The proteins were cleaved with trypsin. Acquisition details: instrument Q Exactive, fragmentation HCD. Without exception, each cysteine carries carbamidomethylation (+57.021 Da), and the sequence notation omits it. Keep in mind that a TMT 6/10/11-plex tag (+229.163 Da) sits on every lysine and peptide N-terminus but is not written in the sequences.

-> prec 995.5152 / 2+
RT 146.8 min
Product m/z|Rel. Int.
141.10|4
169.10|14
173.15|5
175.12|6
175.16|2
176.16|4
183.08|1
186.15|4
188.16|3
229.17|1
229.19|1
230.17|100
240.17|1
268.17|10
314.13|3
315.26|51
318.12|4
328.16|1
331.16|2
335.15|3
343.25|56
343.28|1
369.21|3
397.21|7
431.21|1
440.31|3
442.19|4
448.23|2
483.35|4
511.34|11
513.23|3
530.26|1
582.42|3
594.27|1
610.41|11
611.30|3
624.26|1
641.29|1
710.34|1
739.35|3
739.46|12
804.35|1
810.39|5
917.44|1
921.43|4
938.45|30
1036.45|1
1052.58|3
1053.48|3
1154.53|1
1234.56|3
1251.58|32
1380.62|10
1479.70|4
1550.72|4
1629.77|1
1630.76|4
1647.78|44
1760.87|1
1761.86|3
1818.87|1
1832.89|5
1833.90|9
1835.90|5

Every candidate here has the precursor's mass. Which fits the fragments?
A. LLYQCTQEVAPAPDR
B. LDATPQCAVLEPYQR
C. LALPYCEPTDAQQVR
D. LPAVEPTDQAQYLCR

Candidate D.

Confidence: confident
Assignments:
- intact tag, 230.17
- b_1, 343.25
- a_1, 315.26
- y_14, 1647.78
- y_10, 1251.58
- y_7, 938.45
- int. PA, 169.10
- b_5, 739.46
- b_4, 610.41
- b_3, 511.34
- y_11, 1380.62
- int. PAV, 268.17
- int. PAVE, 397.21
- y_1, 175.12
- y_6, 810.39
- int. PA-CO, 141.10
- y_12, 1479.70
- y_2-NH3, 318.12
- int. PTDQ, 442.19
- a_3, 483.35
- y_14-NH3, 1630.76
- y_13, 1550.72
- y_7-NH3, 921.43
- b_2, 440.31
- int. PTDQA, 513.23
- int. PTD, 314.13
- y_4, 611.30
- a_4, 582.42
- b_8, 1052.58
- y_8, 1053.48
- y_5, 739.35
- y_2, 335.15
- y_3, 448.23
- int. PTDQAQ, 641.29
- y_8-NH3, 1036.45
- y_3-NH3, 431.21
- int. QAQ, 328.16
- y_9, 1154.53
- y_14-H2O, 1629.77
- y_4-NH3, 594.27